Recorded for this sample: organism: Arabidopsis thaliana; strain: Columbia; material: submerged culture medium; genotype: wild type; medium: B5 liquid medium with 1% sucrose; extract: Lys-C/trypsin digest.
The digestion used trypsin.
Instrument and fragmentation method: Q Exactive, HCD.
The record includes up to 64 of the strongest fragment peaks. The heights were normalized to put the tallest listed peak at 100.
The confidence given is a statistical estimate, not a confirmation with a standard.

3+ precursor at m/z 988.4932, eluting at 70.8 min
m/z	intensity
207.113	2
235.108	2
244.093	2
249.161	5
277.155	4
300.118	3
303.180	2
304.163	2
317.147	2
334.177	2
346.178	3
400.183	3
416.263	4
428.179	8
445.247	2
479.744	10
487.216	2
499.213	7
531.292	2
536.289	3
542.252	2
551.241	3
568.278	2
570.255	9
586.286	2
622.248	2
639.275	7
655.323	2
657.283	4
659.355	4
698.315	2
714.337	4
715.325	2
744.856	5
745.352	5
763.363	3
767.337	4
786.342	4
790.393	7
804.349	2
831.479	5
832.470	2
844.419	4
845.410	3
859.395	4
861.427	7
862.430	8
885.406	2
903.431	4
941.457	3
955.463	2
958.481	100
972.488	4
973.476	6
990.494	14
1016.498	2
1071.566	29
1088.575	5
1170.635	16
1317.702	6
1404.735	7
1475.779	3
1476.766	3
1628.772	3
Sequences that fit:
- YISVGNEVQPSDQAASFVLPAMQNIER (0.99)
Mods: none | Molecular formula: C129H203N35O43S | Intensity explained: 78% | Bonds covered: 15 of 26 | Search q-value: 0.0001 | Measured neutral mass: 2962.458 Da | Stretches of unproven order: Y1-I2, S3-E7, P10-A14, N24-I25, E26-R27
Annotated peaks: 207.113 = int. SF-CO | 235.108 = int. SF | 244.093 = int. NE | 249.161 = a2+ | 277.155 = b2+ | 300.118 = int. PSD | 304.163 = y2+ | 334.177 = int. SFV | 346.178 = b3-H2O+ | 400.183 = int. VGNE | 428.179 = int. QPSD | 445.247 = b4-H2O+ | 479.744 = y8++ | 499.213 = int. PSDQA | 531.292 = y4+ | 536.289 = y9++ | 570.255 = int. PSDQAA | 655.323 = int. PAMQNI | 659.355 = y5+ | 745.352 = b7-H2O+ | 763.363 = b7+ | 790.393 = y6+ | 844.419 = b8-H2O+ | 845.410 = b8-NH3+ | 861.427 = y7+ | 862.430 = b8+ | 941.457 = y8-NH3+ | 958.481 = y8+ | 972.488 = b9-H2O+ | 973.476 = b9-NH3+ | 990.494 = b9+ | 1071.566 = y9+ | 1170.635 = y10+ | 1317.702 = y11+ | 1404.735 = y12+ | 1475.779 = y13+ | 1628.772 = b16-H2O+